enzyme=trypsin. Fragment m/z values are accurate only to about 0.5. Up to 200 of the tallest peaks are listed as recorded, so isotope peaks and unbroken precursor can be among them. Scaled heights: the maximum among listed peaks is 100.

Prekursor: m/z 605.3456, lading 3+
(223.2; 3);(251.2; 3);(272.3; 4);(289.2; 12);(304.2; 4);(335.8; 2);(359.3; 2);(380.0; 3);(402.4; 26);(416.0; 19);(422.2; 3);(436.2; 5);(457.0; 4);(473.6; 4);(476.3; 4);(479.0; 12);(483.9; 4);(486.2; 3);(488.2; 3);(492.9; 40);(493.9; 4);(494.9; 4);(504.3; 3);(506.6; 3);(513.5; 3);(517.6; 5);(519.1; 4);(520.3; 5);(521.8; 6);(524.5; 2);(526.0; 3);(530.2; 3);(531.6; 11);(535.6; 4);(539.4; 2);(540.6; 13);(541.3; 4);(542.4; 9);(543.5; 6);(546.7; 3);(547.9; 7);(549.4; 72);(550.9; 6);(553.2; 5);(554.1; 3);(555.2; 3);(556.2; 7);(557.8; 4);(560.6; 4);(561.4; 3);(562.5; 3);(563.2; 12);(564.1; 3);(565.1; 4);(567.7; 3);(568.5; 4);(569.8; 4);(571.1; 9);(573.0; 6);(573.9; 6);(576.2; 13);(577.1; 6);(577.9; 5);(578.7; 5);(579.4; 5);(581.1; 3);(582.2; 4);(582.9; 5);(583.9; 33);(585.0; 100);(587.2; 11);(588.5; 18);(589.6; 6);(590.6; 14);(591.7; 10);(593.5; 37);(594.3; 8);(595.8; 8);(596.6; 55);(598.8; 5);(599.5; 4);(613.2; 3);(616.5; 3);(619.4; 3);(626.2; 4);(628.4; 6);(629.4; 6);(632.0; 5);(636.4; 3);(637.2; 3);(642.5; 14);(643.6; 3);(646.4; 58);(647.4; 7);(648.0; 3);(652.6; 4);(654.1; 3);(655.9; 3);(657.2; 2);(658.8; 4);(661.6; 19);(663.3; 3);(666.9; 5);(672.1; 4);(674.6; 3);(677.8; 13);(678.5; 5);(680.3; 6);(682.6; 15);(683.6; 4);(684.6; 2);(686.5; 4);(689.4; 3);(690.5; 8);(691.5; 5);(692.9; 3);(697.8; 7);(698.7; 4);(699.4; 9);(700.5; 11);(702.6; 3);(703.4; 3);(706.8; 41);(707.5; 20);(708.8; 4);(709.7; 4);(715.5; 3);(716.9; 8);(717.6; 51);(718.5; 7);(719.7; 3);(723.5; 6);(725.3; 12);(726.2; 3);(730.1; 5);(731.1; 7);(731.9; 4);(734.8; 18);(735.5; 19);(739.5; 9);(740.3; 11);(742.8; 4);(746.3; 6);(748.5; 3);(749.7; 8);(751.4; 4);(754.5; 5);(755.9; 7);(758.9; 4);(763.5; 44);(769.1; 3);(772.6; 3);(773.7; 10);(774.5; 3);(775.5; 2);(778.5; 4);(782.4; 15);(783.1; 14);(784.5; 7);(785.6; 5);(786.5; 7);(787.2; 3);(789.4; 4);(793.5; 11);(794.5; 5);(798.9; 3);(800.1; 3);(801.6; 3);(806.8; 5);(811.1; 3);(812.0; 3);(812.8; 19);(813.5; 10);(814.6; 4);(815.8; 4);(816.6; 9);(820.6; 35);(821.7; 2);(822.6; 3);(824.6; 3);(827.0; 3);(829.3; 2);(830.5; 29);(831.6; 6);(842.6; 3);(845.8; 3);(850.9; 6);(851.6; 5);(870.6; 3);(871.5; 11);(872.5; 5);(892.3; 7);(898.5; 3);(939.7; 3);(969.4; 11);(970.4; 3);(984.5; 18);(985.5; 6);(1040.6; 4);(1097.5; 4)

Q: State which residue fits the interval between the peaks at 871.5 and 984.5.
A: A difference of 113.0 is observed; it matches leucine or isoleucine (L/I), residue mass 113.1.

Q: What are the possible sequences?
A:
* KGPIFTNLLLADEINR	99%

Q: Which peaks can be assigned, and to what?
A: 585.0 [b11^2]; 549.4 [b10^2]; 646.4 [y5]; 717.6 [y6]; 763.5 [b14^2]; 706.8 [b13^2]; 492.9 [b9^2]; 820.6 [b15^2]; 830.5 [y7]; 402.4 [y3]; 416.0 [y7^2]; 984.5 [b9]; 642.5 [b12^2]; 540.6 [b10-H2O^2]; 576.2 [b11-H2O^2]; 289.2 [y2]; 871.5 [b8]; 700.5 [y6-NH3]; 699.4 [y6-H2O]; 718.5 [y6 M+1]; 647.4 [y5 M+1]; 985.5 [b9 M+1]; 831.6 [y7 M+1]; 872.5 [b8 M+1]